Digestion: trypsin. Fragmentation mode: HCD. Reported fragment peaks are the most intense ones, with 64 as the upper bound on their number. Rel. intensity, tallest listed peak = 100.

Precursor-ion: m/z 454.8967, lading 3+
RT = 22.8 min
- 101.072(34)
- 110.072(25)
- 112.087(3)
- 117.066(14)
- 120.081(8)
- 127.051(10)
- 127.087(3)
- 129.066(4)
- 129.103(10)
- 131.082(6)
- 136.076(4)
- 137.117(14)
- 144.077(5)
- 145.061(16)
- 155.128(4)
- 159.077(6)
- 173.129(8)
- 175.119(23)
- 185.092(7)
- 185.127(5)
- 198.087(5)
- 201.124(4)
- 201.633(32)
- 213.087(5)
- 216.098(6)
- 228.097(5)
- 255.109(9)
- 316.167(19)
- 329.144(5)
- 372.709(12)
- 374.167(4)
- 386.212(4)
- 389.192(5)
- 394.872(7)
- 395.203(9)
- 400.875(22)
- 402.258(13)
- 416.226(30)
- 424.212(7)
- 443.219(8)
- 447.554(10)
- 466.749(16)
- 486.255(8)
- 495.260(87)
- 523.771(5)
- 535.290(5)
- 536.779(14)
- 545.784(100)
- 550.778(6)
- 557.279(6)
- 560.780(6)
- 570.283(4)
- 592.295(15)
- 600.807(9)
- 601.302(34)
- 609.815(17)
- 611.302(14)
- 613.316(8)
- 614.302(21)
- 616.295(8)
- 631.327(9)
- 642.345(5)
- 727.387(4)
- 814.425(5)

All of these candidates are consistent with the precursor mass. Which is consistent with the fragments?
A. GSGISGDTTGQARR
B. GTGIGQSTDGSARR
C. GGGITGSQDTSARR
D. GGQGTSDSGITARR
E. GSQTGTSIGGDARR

Answer: E
b and y ion matches: 5 for A, 6 for B, 4 for C, 4 for D and 13 for E.

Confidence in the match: very high, 99%
Peak annotations: imm. Q (101.072); imm. R-17 (112.087); a2 (117.066); b2-18 (127.051); int. TG-28 (131.082); b2 (145.061); int. TG (159.077); int. SI-28 (173.129); y1 (175.119); int. SQ-18 (198.087); int. SI (201.124); y3^2+ (201.633); int. SQ (216.098); b3-18 (255.109); y6^2+ (316.167); y7^2+ (372.709); b4 (374.167); y3 (402.258); y8^2+ (416.226); y9^2+ (466.749); y10-18^2+ (486.255); y10^2+ (495.260); y11-18^2+ (536.779); y11^2+ (545.784); y5-17 (557.279); y12-18^2+ (600.807); y12-17^2+ (601.302); y12^2+ (609.815); y6-18 (613.316); y6-17 (614.302); y6 (631.327); y7-17 (727.387); y8-17 (814.425)